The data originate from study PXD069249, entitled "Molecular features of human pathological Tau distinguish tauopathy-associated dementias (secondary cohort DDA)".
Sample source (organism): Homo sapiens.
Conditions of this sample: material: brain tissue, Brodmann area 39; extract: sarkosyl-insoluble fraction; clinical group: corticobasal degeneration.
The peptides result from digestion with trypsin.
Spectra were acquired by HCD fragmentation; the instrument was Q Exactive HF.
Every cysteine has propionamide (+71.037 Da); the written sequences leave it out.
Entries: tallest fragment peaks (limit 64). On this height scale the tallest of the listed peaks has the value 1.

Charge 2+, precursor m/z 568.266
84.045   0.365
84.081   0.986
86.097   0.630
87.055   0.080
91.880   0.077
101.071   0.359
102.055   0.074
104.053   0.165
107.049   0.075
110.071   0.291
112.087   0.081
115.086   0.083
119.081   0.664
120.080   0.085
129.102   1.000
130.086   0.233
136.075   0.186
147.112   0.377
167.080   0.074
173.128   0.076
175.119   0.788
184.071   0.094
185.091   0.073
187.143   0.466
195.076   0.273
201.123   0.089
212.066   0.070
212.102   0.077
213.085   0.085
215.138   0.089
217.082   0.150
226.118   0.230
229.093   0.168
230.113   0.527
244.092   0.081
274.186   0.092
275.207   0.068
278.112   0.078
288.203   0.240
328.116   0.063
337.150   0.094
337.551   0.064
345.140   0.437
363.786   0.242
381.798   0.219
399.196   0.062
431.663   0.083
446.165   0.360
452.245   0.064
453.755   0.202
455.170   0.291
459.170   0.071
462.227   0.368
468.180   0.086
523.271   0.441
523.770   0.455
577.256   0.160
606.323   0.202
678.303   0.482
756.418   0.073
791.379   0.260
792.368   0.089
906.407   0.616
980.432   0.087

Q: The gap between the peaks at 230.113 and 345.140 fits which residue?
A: The peaks are 115.027 apart, matching aspartate (D) with residue mass 115.027.

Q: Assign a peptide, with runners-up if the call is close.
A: TQDITDASER
Reliability: 0.99

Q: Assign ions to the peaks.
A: 84.045 -> Imm-E-H2O; 86.097 -> Imm-L/I; 101.071 -> Imm-Q; 102.055 -> Imm-E; 112.087 -> Imm-R-NH3; 175.119 -> y1; 212.102 -> b2-H2O; 213.085 -> b2-NH3; 230.113 -> b2; 328.116 -> b3-NH3; 345.140 -> b3; 462.227 -> y4; 577.256 -> y5; 678.303 -> y6; 791.379 -> y7; 906.407 -> y8

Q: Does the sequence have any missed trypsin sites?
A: No, none.

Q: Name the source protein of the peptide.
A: Neurocan core protein (NCAN, O14594), residues 26 to 35.

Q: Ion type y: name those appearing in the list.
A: y1, y4, y5, y6, y7 and y8.

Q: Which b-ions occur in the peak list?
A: b2 and b3.